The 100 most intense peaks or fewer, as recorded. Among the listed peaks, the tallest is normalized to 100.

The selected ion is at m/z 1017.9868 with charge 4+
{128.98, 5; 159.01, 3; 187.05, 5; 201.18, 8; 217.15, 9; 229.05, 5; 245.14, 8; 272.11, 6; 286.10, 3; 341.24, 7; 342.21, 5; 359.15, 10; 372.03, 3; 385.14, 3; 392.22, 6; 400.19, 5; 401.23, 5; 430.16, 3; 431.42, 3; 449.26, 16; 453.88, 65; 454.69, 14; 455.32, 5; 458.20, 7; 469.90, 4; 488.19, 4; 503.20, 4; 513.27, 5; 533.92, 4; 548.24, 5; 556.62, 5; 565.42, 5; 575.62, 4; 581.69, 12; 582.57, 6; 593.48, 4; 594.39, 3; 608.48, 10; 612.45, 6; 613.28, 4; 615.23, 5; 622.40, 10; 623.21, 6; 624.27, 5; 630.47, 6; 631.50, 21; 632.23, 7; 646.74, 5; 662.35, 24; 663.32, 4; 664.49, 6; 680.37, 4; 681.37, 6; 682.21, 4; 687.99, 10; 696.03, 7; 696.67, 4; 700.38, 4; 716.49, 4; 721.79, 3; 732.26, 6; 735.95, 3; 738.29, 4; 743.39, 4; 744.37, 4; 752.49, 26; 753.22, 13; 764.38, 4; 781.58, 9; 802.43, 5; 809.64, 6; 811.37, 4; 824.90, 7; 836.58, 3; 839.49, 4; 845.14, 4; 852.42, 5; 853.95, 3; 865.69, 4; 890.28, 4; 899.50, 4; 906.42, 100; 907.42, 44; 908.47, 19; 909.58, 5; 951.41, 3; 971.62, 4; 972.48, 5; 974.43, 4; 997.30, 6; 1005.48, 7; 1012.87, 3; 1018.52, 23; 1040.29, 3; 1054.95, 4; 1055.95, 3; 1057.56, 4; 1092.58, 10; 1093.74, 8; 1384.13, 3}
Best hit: GMTMGHEMTGEVIEVGSDVEYIKVGDIVSVPFNVGC(+57.02)GR (confidence 90%)
Calculated mass: 4067.9101 Da; Error: +2.0 ppm; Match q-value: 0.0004
Labelled peaks: y3 = 392.22 | y4 = 449.26 | y5 = 548.24 | y6 = 662.35 | y8 = 906.42 | y8²⁺ = 453.88 | y10 = 1092.58 | b6 = 615.23 | b11²⁺ = 581.69 | b12²⁺ = 631.50 | b13²⁺ = 687.99 | b14²⁺ = 752.49 | b3-H2O = 272.11 | b12-H2O²⁺ = 622.40 | y6 M+1 = 663.32 | y8 M+1 = 907.42 | y10 M+1 = 1093.74

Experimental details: The study's record names Rhizobium sp. Leaf68 and Sphingomonas sp. Leaf257. Two leaf commensal bacteria, Sphingomonas Leaf257 and Rhizobium Leaf68, were recovered from Arabidopsis phyllosphere after mono- or co-colonization and their proteomes compared. Growth on agar served as a reference to in planta conditions. The aim was to test whether co-occurrence shifts proteome allocation. Enzyme: trypsin. Fragmentation by HCD; spectra measured on Orbitrap Fusion. MS2 resolution: low (0.5 m/z tolerance).